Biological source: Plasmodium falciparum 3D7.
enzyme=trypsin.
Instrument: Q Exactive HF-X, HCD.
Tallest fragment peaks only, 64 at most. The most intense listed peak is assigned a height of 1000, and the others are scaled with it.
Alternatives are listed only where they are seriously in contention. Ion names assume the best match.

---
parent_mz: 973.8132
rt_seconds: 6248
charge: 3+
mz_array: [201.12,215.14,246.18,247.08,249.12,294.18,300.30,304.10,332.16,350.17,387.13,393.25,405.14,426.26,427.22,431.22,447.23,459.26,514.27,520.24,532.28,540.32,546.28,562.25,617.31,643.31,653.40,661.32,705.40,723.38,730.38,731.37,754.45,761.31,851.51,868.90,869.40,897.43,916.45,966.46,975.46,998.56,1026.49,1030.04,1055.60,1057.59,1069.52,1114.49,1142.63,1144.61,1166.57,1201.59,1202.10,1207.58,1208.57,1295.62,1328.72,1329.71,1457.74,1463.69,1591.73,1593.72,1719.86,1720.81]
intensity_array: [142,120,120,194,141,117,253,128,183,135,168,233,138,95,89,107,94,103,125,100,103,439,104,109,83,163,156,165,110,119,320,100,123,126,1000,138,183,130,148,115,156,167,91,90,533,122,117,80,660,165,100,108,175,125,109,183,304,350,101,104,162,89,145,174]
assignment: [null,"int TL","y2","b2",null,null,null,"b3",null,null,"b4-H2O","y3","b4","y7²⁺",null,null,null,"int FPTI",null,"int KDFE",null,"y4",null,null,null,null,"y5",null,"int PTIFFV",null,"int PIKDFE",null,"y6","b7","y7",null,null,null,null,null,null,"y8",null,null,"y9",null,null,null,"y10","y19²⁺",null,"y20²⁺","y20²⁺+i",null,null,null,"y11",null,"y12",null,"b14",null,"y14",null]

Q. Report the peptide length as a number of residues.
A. 25 amino acid residues.

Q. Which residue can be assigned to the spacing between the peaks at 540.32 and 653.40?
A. Taking the difference yields 113.08, in agreement with leucine or isoleucine (L/I), residue mass 113.08.

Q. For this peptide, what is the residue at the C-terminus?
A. Lysine [K].

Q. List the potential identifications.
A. MDGTLNETPIKDFEWSGFPTIFFVK
Estimated confidence: almost certain